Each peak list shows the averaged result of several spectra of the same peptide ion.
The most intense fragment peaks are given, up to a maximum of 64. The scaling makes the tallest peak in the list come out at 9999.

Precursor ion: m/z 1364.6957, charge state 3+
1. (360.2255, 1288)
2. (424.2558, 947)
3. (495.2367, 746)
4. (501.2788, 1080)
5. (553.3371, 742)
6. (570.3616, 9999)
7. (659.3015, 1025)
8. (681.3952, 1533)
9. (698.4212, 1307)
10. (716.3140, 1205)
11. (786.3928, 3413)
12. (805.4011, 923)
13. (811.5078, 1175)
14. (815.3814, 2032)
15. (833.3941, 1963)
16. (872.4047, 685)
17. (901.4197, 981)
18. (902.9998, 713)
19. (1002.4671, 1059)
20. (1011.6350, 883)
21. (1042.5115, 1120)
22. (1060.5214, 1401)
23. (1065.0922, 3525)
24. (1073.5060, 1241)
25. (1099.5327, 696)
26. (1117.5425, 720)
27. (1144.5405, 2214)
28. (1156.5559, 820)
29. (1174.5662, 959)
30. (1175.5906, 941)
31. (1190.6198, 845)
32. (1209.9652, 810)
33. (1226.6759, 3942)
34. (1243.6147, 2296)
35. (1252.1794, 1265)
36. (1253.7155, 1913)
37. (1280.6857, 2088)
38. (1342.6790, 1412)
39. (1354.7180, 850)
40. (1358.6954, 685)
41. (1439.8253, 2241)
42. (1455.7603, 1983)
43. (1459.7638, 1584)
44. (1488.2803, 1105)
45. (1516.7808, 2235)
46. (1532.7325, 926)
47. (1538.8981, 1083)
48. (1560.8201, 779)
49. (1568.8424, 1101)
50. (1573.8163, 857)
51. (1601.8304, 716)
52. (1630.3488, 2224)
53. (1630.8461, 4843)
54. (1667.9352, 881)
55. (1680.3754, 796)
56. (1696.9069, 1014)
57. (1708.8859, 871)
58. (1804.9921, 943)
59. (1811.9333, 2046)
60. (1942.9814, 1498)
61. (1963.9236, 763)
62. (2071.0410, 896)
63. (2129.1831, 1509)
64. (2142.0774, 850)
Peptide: FGGFGGPGGVGGLGGPGGFGPGGYPGGIHEVSVNQSLLQPLNVK
Probability correct: 90%
Could also be: none close
Modifications: none; Elemental formula: C186H279N51O54; Intensity explained: 64%; Cleavages seen: 18 of 43; Order taken from the database: F1-V10, G12-L13, P16-F19, P21-Y24, P25-I28, S32-V33, N34-Q35, S36-L37, P40-L41, N42-K44
Identified fragments: 360.2255 [y_3], 424.2558 [PLNV internal], 553.3371 [y_5-NH3], 570.3616 [y_5], 659.3015 [b_8-H2O], 681.3952 [y_6-NH3], 698.4212 [y_6], 716.3140 [b_9-H2O], 805.4011 [a_10], 811.5078 [y_7], 815.3814 [b_10-H2O], 833.3941 [b_10], 872.4047 [b_11-H2O], 902.9998 [y_16++], 1011.6350 [y_9], 1042.5115 [b_13-H2O], 1060.5214 [b_13], 1065.0922 [y_20++], 1099.5327 [b_14-H2O], 1117.5425 [b_14], 1156.5559 [b_15-H2O], 1174.5662 [b_15], 1252.1794 [y_24++], 1253.7155 [y_11], 1280.6857 [y_25++], 1358.6954 [parent-H2O+++], 1439.8253 [y_13], 1459.7638 [y_29++], 1488.2803 [y_30++], 1516.7808 [y_31++], 1532.7325 [b_19], 1538.8981 [y_14], 1601.8304 [y_33++], 1630.3488 [y_34++], 1630.8461 [y_34++ isotope], 1667.9352 [y_15], 1804.9921 [y_16], 1963.9236 [b_24], 2129.1831 [y_20]

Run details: This sample is of Escherichia coli origin. Fragmentation type: HCD.